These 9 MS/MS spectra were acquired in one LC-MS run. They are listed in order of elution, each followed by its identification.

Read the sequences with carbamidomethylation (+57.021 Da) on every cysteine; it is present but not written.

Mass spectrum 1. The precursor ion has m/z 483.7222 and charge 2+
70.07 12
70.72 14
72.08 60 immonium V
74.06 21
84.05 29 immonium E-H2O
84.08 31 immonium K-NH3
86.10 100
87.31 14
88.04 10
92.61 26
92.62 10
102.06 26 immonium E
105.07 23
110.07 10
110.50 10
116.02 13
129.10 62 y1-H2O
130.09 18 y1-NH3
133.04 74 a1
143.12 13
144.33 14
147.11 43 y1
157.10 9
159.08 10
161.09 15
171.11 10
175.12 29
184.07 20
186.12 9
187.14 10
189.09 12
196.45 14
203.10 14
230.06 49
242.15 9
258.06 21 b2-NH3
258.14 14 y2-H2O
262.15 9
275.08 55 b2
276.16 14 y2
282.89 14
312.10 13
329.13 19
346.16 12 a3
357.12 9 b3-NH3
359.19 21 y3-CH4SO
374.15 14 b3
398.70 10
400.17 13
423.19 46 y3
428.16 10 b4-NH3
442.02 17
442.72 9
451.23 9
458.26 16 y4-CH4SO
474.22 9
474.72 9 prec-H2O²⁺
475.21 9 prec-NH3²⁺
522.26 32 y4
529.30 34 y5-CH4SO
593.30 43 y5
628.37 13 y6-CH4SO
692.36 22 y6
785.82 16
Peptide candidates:
  CNVAVM(+15.99)EK (99%)
Organism: Sparus aurata
Measured neutral mass: 965.430 Da

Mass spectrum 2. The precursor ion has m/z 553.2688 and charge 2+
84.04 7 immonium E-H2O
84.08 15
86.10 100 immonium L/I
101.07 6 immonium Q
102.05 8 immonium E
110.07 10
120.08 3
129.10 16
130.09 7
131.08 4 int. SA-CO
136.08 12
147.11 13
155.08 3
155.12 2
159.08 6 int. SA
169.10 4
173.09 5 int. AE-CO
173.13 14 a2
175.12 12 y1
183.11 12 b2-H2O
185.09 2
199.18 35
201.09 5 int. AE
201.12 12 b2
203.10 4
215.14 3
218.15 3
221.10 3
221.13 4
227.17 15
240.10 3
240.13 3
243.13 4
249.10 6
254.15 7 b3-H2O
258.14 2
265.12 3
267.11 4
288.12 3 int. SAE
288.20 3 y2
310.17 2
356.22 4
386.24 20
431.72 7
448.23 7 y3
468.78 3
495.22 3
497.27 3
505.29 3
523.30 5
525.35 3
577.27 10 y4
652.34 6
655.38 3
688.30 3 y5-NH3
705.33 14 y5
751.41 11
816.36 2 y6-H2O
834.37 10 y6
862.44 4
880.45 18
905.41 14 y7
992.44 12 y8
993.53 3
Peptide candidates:
  LSAEQECIR (99%)
Organism: Sparus aurata
Measured neutral mass: 1104.523 Da
Likely co-fragmented peptide: LLEVEHPAAK (2+), giving 147.11 (y1), 218.15 (y2), 227.17 (b2), 356.22 (b3), 386.24 (y4), 523.30 (y5), 652.34 (y6), 751.41 (y7), 880.45 (y8), 993.53 (y9)

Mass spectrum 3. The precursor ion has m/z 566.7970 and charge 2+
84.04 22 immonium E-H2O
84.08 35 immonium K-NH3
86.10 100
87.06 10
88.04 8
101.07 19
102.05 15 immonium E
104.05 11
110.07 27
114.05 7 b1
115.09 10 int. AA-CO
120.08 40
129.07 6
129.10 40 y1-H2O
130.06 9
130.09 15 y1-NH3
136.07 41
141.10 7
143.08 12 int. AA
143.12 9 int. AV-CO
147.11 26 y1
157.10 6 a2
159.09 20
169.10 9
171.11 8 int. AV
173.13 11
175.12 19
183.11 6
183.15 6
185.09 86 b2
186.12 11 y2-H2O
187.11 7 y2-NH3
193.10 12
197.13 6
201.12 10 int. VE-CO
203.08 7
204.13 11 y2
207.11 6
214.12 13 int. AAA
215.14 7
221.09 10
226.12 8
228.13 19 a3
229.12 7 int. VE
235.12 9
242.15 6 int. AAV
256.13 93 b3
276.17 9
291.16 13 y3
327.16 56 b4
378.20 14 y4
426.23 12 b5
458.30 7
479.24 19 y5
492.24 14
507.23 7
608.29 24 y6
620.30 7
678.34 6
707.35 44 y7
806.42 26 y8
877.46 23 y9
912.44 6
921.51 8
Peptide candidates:
  (+42.01)-AAAAVVETSSGK (99%)
Organism: Sparus aurata
Measured neutral mass: 1131.579 Da

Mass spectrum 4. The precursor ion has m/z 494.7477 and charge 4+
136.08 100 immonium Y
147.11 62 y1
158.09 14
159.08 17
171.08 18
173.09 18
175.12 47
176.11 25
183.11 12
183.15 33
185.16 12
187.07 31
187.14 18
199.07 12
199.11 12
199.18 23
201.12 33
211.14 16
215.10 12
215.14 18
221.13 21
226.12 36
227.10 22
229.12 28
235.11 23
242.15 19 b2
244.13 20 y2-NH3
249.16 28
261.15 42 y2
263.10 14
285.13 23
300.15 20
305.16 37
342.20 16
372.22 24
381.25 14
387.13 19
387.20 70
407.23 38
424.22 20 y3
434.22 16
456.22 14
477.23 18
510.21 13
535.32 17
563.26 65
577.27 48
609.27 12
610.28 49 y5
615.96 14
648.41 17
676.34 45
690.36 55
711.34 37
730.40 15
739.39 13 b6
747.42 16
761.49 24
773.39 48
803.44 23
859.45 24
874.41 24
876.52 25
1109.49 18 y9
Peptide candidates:
  IQFHNVKPECLDAYNK (90%)
Organism: Sparus aurata
Measured neutral mass: 1974.962 Da

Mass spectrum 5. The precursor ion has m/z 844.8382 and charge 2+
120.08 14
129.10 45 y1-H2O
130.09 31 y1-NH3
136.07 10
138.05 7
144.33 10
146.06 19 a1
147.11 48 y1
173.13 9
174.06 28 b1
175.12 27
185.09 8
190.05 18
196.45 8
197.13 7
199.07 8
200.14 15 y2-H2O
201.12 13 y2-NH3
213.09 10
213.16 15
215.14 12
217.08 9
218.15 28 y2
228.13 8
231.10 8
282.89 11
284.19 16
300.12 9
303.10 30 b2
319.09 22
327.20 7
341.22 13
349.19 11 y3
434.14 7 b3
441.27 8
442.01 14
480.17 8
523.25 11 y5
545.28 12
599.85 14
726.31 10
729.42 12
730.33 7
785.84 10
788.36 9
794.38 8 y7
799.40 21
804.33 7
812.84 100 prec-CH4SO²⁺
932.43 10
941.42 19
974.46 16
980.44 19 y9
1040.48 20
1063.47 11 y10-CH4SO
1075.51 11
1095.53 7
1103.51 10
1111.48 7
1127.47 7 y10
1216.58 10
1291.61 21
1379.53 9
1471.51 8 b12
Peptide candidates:
  (+42.01)-MEMQM(+15.99)GERDSSMAK (98%)
Organism: Sparus aurata
Measured neutral mass: 1687.662 Da

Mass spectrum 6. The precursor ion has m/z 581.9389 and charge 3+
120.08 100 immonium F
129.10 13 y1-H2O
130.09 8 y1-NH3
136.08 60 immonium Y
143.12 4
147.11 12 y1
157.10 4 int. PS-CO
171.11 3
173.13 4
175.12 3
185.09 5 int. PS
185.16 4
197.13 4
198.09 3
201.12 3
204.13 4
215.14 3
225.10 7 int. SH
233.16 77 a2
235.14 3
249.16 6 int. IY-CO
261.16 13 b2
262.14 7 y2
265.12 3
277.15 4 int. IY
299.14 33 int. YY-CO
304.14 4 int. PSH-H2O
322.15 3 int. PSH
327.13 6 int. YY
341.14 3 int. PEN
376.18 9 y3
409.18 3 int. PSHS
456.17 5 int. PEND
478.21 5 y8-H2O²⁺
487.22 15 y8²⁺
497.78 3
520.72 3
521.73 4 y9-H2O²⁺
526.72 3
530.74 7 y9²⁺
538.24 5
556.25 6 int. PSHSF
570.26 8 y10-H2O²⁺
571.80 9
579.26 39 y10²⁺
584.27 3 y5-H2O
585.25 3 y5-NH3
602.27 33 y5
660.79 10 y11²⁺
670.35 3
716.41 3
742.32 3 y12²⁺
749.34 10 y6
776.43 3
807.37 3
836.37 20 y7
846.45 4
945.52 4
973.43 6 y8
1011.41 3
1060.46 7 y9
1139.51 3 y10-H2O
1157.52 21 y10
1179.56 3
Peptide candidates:
  FIYYPSHSFPENDK (99%)
Measured neutral mass: 1742.795 Da

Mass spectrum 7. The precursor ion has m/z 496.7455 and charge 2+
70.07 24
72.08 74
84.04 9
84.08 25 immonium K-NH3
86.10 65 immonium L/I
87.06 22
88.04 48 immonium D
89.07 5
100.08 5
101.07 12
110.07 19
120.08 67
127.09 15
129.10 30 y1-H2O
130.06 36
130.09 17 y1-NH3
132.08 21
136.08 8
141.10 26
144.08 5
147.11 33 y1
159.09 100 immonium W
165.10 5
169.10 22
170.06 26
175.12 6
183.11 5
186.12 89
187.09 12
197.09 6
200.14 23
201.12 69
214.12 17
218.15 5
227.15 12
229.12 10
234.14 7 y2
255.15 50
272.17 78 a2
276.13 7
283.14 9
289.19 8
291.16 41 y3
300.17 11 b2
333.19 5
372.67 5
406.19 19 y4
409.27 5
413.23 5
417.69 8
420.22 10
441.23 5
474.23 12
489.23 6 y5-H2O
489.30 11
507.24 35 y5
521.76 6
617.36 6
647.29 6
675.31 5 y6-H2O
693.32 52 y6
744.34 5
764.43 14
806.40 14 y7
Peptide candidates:
  WLWTDGSK (99%)
Organism: Sparus aurata
Measured neutral mass: 991.476 Da

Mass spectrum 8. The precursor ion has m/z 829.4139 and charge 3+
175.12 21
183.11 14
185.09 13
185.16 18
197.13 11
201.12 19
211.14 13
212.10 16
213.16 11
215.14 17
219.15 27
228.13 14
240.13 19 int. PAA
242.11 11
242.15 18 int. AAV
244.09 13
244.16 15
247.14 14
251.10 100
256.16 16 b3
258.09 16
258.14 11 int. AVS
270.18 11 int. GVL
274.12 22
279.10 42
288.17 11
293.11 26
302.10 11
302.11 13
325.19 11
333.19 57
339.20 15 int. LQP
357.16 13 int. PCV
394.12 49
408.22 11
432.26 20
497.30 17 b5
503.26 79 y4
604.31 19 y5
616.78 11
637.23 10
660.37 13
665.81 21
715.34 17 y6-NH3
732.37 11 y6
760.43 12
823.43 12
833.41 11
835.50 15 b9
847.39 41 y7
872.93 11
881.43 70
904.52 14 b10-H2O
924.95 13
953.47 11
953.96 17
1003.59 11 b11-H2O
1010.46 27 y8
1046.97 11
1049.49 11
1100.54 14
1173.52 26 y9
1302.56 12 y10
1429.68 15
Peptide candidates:
  VGVLQPAAVSVYEYYDQTPCVK (90%)
Measured neutral mass: 2485.220 Da
Likely co-fragmented peptide: DYDWGSPGFSGNTGHFTQVVWK (3+), giving 279.10 (b2), 333.19 (y2), 394.12 (b3), 432.26 (y3), 637.23 (b5), 760.43 (y6)

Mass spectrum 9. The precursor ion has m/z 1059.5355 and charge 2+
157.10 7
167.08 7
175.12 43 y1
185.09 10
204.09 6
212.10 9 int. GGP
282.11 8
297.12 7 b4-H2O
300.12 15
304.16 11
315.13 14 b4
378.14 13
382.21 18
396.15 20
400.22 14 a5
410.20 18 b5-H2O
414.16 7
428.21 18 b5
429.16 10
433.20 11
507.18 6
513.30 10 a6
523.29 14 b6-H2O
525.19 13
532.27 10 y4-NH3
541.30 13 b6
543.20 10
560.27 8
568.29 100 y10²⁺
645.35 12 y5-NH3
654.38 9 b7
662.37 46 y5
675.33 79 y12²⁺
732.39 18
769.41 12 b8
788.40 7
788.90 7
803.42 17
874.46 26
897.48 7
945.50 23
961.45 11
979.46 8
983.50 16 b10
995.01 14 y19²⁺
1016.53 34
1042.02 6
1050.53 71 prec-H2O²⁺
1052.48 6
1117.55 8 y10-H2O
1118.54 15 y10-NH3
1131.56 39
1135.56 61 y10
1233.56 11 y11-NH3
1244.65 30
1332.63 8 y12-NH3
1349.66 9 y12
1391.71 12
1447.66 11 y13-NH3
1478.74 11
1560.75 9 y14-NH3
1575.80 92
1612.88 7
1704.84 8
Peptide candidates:
  EAGGILLDVDGGPFDLMSRR (90%)
Organism: Sparus aurata
Measured neutral mass: 2117.056 Da

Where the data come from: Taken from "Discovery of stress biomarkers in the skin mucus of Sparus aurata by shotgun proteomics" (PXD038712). organism=Sparus aurata. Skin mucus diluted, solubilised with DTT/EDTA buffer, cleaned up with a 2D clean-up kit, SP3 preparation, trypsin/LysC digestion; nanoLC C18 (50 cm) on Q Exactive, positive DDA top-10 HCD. The sample: material: skin mucus; treatment: hypoxia. The peptides come from proteins digested with trypsin. The instrument used was Q Exactive.